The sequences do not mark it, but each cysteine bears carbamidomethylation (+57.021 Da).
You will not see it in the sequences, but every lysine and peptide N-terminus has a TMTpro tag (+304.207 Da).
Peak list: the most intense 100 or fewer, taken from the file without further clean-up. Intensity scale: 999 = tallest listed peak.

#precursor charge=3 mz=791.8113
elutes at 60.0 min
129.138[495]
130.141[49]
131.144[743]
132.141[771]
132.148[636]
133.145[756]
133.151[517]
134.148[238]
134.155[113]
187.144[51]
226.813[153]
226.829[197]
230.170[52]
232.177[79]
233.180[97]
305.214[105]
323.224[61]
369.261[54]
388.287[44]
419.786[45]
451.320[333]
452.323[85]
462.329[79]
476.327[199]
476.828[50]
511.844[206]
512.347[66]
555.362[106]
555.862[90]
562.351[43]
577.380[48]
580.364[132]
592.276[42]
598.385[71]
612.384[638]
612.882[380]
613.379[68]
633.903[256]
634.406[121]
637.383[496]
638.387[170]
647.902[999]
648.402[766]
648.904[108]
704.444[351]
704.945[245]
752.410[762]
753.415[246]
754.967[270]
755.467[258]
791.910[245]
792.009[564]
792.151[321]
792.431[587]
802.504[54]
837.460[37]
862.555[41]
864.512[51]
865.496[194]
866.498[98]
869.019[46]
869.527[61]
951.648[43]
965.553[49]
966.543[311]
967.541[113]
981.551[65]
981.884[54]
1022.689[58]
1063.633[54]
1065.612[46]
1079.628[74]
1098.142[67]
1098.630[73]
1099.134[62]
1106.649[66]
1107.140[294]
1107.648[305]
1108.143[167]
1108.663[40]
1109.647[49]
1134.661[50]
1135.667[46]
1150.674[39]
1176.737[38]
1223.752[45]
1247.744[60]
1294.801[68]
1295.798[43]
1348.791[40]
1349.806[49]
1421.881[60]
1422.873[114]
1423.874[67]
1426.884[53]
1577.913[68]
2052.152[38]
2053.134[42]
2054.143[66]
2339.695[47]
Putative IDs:
- KTIASNAITIN(deam)GEK - 0.99
Mods: deamidation on N11
Calculated mass: 2372.4097 Da
Matched intensity: 70%
Backbone bonds with an ion: 13 of 13
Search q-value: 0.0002
Observed mass: 2372.412 Da
Peak annotations:
m/z 451.320: y1
m/z 580.364: y2
m/z 637.383: y3
m/z 752.410: y4
m/z 865.496: y5
m/z 966.543: y6
m/z 1079.628: y7
m/z 1150.674: y8
m/z 369.261: b1 2+
m/z 419.786: b2 2+
m/z 951.648: b3
m/z 476.327: b3 2+
m/z 1022.689: b4
m/z 511.844: b4 2+
m/z 555.362: b5 2+
m/z 1223.752: b6
m/z 612.384: b6 2+
m/z 1294.801: b7
m/z 647.902: b7 2+
m/z 704.444: b8 2+
m/z 754.967: b9 2+
m/z 869.019: b11 2+
m/z 562.351: y2-H2O
m/z 802.504: b10-H2O 2+
m/z 305.214: intact tag
m/z 129.138: reporter ion
m/z 130.141: reporter ion
m/z 131.144: reporter ion
m/z 132.141: reporter ion
m/z 132.148: reporter ion
m/z 133.145: reporter ion
m/z 133.151: reporter ion
m/z 134.148: reporter ion
m/z 134.155: reporter ion
m/z 452.323: y1 isotope
m/z 476.828: b3 2+ isotope
m/z 512.347: b4 2+ isotope
m/z 555.862: b5 2+ isotope
m/z 612.882: b6 2+ isotope
m/z 613.379: b6 2+ 2nd isotope
m/z 638.387: y3 isotope
m/z 648.402: b7 2+ isotope
m/z 648.904: b7 2+ 2nd isotope
m/z 704.945: b8 2+ isotope
m/z 753.415: y4 isotope
m/z 755.467: b9 2+ isotope
m/z 866.498: y5 isotope
m/z 869.527: b11 2+ isotope
m/z 967.541: y6 isotope
m/z 1295.798: b7 isotope

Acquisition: The digestion used trypsin. Mass spectrometer used: Orbitrap Fusion Lumos.